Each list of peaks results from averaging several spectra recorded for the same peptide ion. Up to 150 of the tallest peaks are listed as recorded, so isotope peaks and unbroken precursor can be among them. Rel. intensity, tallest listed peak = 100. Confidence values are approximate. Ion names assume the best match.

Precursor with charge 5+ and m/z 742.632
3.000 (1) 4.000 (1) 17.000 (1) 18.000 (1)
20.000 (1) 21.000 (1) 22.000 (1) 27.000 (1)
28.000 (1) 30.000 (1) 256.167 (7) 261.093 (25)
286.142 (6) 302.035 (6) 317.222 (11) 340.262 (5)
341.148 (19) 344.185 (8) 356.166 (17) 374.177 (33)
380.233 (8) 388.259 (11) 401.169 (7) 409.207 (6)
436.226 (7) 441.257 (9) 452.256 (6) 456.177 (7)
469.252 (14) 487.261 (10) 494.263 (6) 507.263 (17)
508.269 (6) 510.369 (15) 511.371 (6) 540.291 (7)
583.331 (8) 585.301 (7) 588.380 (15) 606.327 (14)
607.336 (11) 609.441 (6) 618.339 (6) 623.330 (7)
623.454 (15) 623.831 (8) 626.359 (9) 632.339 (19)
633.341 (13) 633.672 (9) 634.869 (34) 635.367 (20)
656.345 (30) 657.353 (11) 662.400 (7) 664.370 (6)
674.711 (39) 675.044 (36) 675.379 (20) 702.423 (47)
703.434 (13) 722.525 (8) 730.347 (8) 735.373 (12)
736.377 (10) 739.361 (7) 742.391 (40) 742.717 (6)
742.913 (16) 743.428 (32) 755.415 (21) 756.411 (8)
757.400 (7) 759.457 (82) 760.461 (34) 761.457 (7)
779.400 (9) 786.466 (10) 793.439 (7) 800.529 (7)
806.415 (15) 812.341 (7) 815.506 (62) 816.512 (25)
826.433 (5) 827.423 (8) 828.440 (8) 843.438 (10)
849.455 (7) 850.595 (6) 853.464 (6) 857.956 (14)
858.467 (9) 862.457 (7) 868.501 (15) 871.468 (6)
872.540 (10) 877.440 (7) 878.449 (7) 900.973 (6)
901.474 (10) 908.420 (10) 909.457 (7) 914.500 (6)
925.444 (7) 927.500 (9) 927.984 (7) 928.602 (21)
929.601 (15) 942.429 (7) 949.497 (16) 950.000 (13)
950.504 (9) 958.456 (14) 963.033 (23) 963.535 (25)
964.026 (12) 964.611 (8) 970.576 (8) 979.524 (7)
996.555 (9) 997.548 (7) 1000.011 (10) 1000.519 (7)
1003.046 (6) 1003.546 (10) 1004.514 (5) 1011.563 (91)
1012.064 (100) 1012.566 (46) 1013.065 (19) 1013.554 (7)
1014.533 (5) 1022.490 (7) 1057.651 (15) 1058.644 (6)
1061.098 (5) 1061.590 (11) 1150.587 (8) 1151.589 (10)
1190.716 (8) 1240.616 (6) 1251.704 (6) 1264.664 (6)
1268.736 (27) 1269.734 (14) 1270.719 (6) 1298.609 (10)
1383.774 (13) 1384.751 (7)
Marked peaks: [(662.40, "y6"), (759.46, "y7"), (380.23, "y7^2"), (872.54, "y8"), (793.44, "y14^2"), (857.96, "y15^2"), (914.50, "y16^2"), (963.03, "y17^2"), (1011.56, "y18^2"), (674.71, "y18^3"), (1061.10, "y19^2"), (996.56, "y27^3"), (340.26, "b3"), (510.37, "b5"), (623.45, "b6"), (722.53, "b7"), (850.60, "b8"), (964.61, "b9"), (1190.72, "b11"), (849.46, "y15-NH3^2"), (1003.05, "y18-NH3^2"), (1251.70, "y23-NH3^2"), (341.15, "int NPE"), (664.37, "int PPLENL"), (511.37, "b5 iso1"), (675.04, "y18^3 iso1"), (675.38, "y18^3 iso2"), (760.46, "y7 iso1"), (761.46, "y7 iso2"), (858.47, "y15^2 iso1"), (963.54, "y17^2 iso1"), (964.03, "y17^2 iso2"), (1003.55, "y18-NH3^2 iso1"), (1012.06, "y18^2 iso1"), (1012.57, "y18^2 iso2"), (1013.07, "y18^2 iso3"), (1061.59, "y19^2 iso1")]
Suggested sequence: ILIGLLVQNPELATLVPPLENLDENKLPGLGLFR, probability 90%
Mods: none; Share of listed intensity explained: 38%

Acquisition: The sample analysed here came from Escherichia coli. Fragmentation technique: HCD.